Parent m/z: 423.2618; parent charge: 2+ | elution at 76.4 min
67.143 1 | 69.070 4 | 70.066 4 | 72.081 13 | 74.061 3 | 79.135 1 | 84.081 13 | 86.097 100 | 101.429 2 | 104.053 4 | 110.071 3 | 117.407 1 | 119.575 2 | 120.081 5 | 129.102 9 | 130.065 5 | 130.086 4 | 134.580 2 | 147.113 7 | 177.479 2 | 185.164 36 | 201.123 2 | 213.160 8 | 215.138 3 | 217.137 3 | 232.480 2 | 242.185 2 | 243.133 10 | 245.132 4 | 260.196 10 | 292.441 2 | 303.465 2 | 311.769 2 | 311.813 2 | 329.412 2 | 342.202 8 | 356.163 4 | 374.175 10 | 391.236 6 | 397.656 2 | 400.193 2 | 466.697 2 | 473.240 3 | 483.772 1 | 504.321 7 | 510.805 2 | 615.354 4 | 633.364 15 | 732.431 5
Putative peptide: IVELMIK
Conf.: very strong
Modified residues: none
Formula: C39H72N8O10S
Precursor error: -0.2 ppm
Intensity explained: 84%
Backbone bonds with an ion: 6 of 6
Protein's organism: Bacillus atrophaeus
Measured neutral mass: 844.509 Da
Order not fixed by the main ion series: none
Ions assigned:
- V immonium, 72.081
- K-NH3 immonium, 84.081
- L/I immonium, 86.097
- M immonium, 104.053
- y1-H2O, 129.102
- y1-NH3, 130.086
- y1, 147.113
- a2, 185.164
- b2, 213.160
- internal-EL-CO, 215.138
- internal-LM-CO, 217.137
- y2-H2O, 242.185
- internal-EL, 243.133
- internal-LM, 245.132
- y2, 260.196
- b3, 342.202
- internal-ELM-H2O, 356.163
- internal-ELM, 374.175
- y3, 391.236
- internal-VELM, 473.240
- y4, 504.321
- y5-H2O, 615.354
- y5, 633.364
- y6, 732.431

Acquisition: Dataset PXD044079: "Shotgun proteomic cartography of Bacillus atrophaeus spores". Source species: Bacillus atrophaeus ATCC 9372. Proteins were subjected to digestion with trypsin. Spectrometer: Q Exactive HF.